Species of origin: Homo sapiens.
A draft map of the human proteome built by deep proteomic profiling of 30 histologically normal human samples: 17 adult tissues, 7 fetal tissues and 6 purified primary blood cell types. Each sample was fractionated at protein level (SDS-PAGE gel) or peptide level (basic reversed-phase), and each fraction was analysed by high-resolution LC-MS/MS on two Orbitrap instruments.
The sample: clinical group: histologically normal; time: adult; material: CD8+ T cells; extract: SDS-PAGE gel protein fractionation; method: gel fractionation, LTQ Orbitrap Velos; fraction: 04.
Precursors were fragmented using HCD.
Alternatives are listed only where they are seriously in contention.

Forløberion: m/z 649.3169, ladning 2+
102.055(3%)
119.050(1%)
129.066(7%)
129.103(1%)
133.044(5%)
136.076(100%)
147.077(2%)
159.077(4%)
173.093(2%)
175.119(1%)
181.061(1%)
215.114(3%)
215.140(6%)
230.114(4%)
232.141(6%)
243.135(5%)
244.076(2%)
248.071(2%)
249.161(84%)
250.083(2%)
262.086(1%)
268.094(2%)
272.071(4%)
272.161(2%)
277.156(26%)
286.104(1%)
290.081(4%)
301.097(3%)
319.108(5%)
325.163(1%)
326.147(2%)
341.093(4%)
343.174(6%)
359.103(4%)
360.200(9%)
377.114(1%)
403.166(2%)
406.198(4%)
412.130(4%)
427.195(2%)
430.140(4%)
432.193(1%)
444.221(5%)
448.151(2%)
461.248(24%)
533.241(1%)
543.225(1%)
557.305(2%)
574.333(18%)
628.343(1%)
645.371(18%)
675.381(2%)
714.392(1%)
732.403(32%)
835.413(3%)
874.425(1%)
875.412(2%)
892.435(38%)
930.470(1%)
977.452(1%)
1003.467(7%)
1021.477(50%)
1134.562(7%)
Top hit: YLEC[Carbamidomethyl]SALTQRG, high, 99%
Modified residues: carbamidomethylation on C4
Mass error: +4.6 ppm
Matched intensity: 91%
Identified fragments: 102.055 = immonium E, 133.044 = immonium C(cam), 136.076 = immonium Y, 159.077 = int(SA), 215.114 = y2-NH3, 215.140 = int(LT), 230.114 = int(TQ), 232.141 = y2, 243.135 = int(LE), 248.071 = int(C[Carbamidomethyl]S), 249.161 = a2, 262.086 = int(EC[Carbamidomethyl]-CO), 272.071 = int(EC[Carbamidomethyl]-H2O), 272.161 = int(SAL), 277.156 = b2, 290.081 = int(EC[Carbamidomethyl]), 301.097 = int(C[Carbamidomethyl]SA-H2O), 319.108 = int(C[Carbamidomethyl]SA), 343.174 = y3-NH3, 359.103 = int(EC[Carbamidomethyl]S-H2O), 360.200 = y3, 377.114 = int(EC[Carbamidomethyl]S), 403.166 = int(LEC[Carbamidomethyl]), 406.198 = b3, 432.193 = int(C[Carbamidomethyl]SAL), 444.221 = y4-NH3, 448.151 = int(EC[Carbamidomethyl]SA), 461.248 = y4, 557.305 = y5-NH3, 574.333 = y5, 628.343 = y6-NH3, 645.371 = y6, 714.392 = y7-H2O, 732.403 = y7, 874.425 = y8-H2O, 875.412 = y8-NH3, 892.435 = y8, 1003.467 = y9-H2O, 1021.477 = y9, 1134.562 = y10